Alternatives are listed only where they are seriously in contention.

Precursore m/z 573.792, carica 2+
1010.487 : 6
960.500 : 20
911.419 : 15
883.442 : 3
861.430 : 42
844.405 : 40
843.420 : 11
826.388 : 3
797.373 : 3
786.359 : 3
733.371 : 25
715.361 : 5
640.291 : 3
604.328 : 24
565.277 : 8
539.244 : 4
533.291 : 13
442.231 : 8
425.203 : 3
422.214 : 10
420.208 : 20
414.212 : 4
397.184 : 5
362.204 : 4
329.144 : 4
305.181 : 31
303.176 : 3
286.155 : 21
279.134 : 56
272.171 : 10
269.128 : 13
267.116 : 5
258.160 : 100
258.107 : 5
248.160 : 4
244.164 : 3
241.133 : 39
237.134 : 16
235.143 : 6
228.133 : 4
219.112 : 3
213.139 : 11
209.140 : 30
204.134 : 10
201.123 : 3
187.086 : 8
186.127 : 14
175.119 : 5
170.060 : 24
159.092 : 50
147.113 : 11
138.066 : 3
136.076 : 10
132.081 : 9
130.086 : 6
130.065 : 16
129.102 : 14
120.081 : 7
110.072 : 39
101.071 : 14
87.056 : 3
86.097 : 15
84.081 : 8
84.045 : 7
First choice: WVQEALDTGK
Confidence: 0.99
Mods: none
Chemical formula: C51H79N13O17
Calculated mass: 1145.5717 Da
Share of listed intensity explained: 58%
Cleavages seen: 9 of 9
Species: Paracoccus denitrificans
Stretches of unproven order: none
Peaks accounted for: 84.045 imm(E-H2O) | 84.081 imm(K-NH3) | 86.097 imm(L/I) | 101.071 imm(Q) | 129.102 y1-H2O | 130.086 y1-NH3 | 147.113 y1 | 159.092 imm(W) | 204.134 y2 | 228.133 int VQ | 258.107 int QE | 258.160 a2 | 286.155 b2 | 305.181 y3 | 329.144 int QEA | 397.184 b3-NH3 | 414.212 b3 | 420.208 y4 | 422.214 y8-H2O++ | 442.231 int QEAL | 533.291 y5 | 565.277 precursor-NH3++ | 604.328 y6 | 715.361 y7-H2O | 733.371 y7 | 843.420 y8-H2O | 844.405 y8-NH3 | 861.430 y8 | 960.500 y9

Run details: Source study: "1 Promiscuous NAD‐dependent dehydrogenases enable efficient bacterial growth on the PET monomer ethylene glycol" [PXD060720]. Source organism: Paracoccus denitrificans SD1. Experimental condition: material: cells. Digestion of the proteins employed trypsin. Spectra were recorded on Orbitrap Exploris 480 using HCD fragmentation.